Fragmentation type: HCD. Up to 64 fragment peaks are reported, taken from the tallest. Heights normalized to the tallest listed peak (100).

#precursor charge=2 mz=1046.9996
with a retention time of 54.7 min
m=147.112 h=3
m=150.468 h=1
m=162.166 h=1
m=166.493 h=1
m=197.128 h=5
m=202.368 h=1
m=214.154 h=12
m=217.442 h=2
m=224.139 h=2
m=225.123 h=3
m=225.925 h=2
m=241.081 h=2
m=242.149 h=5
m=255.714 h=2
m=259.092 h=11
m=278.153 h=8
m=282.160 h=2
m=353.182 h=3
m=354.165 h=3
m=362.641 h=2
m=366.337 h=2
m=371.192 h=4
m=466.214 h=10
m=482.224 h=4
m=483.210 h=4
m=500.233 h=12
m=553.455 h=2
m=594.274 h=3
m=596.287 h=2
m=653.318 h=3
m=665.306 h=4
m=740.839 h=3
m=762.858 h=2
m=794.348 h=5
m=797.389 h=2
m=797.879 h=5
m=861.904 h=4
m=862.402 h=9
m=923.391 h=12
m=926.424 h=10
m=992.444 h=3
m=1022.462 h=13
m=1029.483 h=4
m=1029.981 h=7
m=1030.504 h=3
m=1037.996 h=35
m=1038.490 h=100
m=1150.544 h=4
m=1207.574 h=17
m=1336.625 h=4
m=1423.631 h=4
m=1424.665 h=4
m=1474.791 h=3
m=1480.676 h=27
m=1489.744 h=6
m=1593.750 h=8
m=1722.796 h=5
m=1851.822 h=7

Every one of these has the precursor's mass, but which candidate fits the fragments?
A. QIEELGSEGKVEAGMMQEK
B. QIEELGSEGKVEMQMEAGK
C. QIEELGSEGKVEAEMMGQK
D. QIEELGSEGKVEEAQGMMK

D, QIEELGSEGKVEEAQGMMK.

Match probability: 0.99
Peak assignments:
m/z 147.112: y1
m/z 214.154: a2
m/z 224.139: b2-H2O
m/z 225.123: b2-NH3
m/z 241.081: int. EE-H2O
m/z 242.149: b2
m/z 259.092: int. EE
m/z 278.153: y2
m/z 353.182: b3-H2O
m/z 354.165: b3-NH3
m/z 371.192: b3
m/z 466.214: y4
m/z 482.224: b4-H2O
m/z 483.210: b4-NH3
m/z 500.233: b4
m/z 594.274: y5
m/z 596.287: b5-NH3
m/z 653.318: b6-NH3
m/z 665.306: y6
m/z 740.839: y14++
m/z 794.348: y7
m/z 797.389: y15++
m/z 861.904: y16++
m/z 923.391: y8
m/z 926.424: y17++
m/z 1022.462: y9
m/z 1037.996: precursor-H2O++
m/z 1038.490: precursor-NH3++
m/z 1150.544: y10
m/z 1207.574: y11
m/z 1336.625: y12
m/z 1423.631: y13
m/z 1480.676: y14
m/z 1593.750: y15
m/z 1722.796: y16
m/z 1851.822: y17